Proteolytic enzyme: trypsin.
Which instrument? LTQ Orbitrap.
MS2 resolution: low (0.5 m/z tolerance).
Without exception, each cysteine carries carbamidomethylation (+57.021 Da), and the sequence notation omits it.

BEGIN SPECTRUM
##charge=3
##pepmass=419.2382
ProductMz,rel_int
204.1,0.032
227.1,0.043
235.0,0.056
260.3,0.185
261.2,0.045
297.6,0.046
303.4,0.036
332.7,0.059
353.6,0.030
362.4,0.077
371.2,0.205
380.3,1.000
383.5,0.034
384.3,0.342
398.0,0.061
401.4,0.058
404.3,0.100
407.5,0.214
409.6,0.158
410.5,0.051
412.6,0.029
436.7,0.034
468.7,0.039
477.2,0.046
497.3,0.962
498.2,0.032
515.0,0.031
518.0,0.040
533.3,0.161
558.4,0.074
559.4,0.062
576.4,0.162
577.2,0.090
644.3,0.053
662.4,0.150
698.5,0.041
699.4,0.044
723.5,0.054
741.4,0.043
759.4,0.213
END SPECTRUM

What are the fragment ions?
- 204.1: y2 +GK
- 303.4: y3 +V
- 404.3: y4 +T
- 533.3: y5 +E
- 662.4: y6 +E
- 759.4: y7 +P
- 380.3: y7^2+
- 436.7: y8^2+ +L
- 384.3: b3 +RLN
- 497.3: b4 +L
- 723.5: b6 +PE
- 362.4: b6^2+
- 644.3: y6-H2O
- 741.4: y7-H2O
- 371.2: y7-H2O^2+
- 576.4: b5-H2O
- 498.2: b4 M+1

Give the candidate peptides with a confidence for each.
RLNLPEETVGK - near certain

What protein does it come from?
Replication protein A 32 kDa subunit B (RPA2B, Q6H7J5), residues 262 to 272.

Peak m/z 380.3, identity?
Assignment for m/z 380.3: y7^2+, i.e. the last 7 residues (PEETVGK), charge 2+.

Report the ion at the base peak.
Ion: y7^2+. m/z: 380.3. Corresponds to the last 7 residues (PEETVGK), charge 2+.